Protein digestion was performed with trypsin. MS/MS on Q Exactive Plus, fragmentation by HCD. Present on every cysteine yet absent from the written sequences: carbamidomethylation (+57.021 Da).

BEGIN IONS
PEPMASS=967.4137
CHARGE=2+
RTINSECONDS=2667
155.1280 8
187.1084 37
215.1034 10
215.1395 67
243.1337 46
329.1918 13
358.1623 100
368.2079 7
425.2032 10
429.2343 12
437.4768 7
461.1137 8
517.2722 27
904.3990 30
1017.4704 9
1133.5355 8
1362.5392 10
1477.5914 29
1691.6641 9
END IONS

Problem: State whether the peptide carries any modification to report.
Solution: Yes. On the peptide: a heavy SILAC label on K17.

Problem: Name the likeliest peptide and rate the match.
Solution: LEDVDDDDIEEESTSSK[+8.0142]
Chance of being right: 99%

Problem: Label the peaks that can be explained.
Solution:
| m/z | ion |
|---|---|
| 358.1623 | b3 |
| 215.1395 | a2 |
| 243.1337 | b2 |
| 187.1084 | internal DV-CO |
| 904.3990 | y8 |
| 1477.5914 | y13 |
| 517.2722 | y5 |
| 329.1918 | y3 |
| 215.1034 | internal DV |
| 1017.4704 | y9 |
| 1691.6641 | y15 |
| 155.1280 | y1 |
| 461.1137 | internal DDDD |